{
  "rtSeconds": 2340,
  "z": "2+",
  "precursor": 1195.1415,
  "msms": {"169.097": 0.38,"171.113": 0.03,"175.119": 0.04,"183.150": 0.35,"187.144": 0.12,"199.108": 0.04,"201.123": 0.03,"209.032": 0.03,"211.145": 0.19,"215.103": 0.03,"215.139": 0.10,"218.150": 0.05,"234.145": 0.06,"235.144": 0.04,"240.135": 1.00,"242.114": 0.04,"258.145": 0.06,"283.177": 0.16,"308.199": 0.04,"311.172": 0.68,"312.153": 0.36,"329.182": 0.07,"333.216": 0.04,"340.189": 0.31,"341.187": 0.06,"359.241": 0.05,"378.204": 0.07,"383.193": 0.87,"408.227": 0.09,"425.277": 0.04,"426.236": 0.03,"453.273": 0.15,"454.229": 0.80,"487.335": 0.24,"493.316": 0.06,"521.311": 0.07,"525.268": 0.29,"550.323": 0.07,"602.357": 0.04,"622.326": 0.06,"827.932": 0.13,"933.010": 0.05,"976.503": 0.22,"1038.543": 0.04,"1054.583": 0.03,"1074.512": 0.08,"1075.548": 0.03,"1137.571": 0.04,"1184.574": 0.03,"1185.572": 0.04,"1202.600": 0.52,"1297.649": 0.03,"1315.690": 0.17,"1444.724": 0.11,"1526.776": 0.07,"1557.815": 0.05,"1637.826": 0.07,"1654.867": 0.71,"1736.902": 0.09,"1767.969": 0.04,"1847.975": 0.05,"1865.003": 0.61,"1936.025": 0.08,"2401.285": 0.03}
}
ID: (+27.99)-SVPAAAPIPIELPEGMWDRIAK - probable, 90%
PTMs: formylation on the N-terminus | Elemental formula: C109H173N27O31S | Calculated monoisotopic mass: 2388.2512 Da | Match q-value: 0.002 | Neutral mass: 2388.268 Da | Stretches of unproven order: S1-V2, P13-E14, G15-W17, R19-I20, A21-K22
Matched peaks: 218.150 (y2 +AK); 487.335 (y4 +RI); 602.357 (y5 +D); 976.503 (y8 +GMW); 1202.600 (y10 +PE); 1315.690 (y11 +L); 1444.724 (y12 +E); 1557.815 (y13 +I); 1654.867 (y14 +P); 827.932 (y14++); 1767.969 (y15 +I); 1865.003 (y16 +P); 933.010 (y16++); 1936.025 (y17 +A); 215.103 (b2 +(+27.99)-SV); 312.153 (b3 +P); 383.193 (b4 +A); 454.229 (b5 +A); 525.268 (b6 +A); 622.326 (b7 +P); 201.123 (y2-NH3); 1184.574 (y10-H2O); 1185.572 (y10-NH3); 1637.826 (y14-NH3); 1847.975 (y16-NH3); 426.236 (a5); 169.097 (PA internal); 183.150 (PI-CO internal); 211.145 (PI internal); 240.135 (PAA internal); 308.199 (PIP internal); 311.172 (PAAA internal); 340.189 (PIE internal); 408.227 (PAAAP internal); 453.273 (IPIE internal); 521.311 (PAAAPI internal); 550.323 (PIPIE internal)

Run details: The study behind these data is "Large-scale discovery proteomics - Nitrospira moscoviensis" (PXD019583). Species: Nitrospira moscoviensis. Recorded for this sample: strain: M-1; genome: NZ_CP011801.1; material: cells; medium: NOB mineral salts medium with nitrite; setting: membrane bioreactor, steady state; extract: membrane protein fraction (DDM solubilised). The proteins underwent trypsin digestion. Instrument used: Q Exactive.